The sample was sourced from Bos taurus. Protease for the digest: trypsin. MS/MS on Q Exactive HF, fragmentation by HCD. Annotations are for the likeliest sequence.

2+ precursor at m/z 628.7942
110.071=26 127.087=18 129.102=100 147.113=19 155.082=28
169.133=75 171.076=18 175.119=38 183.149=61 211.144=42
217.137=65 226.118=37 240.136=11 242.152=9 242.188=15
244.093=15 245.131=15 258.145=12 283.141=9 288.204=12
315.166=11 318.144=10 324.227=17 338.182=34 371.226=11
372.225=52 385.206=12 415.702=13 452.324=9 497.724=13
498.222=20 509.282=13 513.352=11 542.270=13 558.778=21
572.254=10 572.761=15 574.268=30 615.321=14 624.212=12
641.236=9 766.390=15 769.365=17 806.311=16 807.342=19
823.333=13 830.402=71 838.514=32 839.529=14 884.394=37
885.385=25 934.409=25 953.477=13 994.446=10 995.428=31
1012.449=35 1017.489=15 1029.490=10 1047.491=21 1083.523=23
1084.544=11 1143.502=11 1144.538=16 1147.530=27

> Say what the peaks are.
y1 +K at 147.113, y3 +PQ at 372.225, y4 +H at 509.282, y6 +ME at 769.365, y7 +D at 884.394, y8 +Q at 1012.449, y9 +M at 1143.502, y9^2 at 572.254, b2 +LM at 245.131, y1-H2O at 129.102, y2-NH3 at 258.145, y8-H2O at 994.446, y8-NH3 at 995.428, y8-H2O^2 at 497.724, y8-NH3^2 at 498.222, a2 at 217.137, imm. H at 110.071

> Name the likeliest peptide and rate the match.
LMQDMEHPQK, probability 99%

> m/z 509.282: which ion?
m/z 509.282 is identified as y4, representing the last 4 residues (HPQK), charge 1+.

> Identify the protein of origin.
Zyxin (ZYX, F6PUM3), residues 408 to 417.